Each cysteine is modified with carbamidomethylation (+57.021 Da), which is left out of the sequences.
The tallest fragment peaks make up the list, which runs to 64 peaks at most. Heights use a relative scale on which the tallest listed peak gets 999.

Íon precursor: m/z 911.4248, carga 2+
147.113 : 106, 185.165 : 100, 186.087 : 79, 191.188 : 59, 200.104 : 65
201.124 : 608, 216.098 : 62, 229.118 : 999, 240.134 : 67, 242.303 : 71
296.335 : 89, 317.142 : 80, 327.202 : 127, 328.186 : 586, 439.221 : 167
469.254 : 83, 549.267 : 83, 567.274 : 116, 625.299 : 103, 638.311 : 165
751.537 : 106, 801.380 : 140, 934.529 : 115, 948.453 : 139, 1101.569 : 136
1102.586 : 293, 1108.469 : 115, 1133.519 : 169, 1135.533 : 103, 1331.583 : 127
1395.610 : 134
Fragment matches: 147.113: y1; 186.087: internal GQ; 200.104: internal AQ; 201.124: a2; 229.118: b2; 328.186: b3; 439.221: y3; 549.267: y4-H2O; 567.274: y4; 638.311: y5; 801.380: y6; 948.453: y7; 1133.519: y9; 1331.583: y11-CH4SO; 1395.610: y11
Proposed peptide: DLVVDM[Oxidation]GQFYAQYEK [high]
Modifications: oxidation on M6
Theoretical neutral mass: 1820.8291 Da
Share of listed intensity explained: 68%
Bond coverage: 10 of 14
Protein match: Succinate dehydrogenase iron-sulfur subunit (sdhB, P07014)
Position in protein: 102-116
Organism: Escherichia coli
Neutral mass: 1820.835 Da

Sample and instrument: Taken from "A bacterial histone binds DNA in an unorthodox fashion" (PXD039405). The sample: organism: Bdellovibrio bacteriovorus; material: cells; extract: whole cell extract; method: Q Exactive, HCD, 120 min gradient. The peptides come from proteins digested with trypsin. Frag. method: HCD.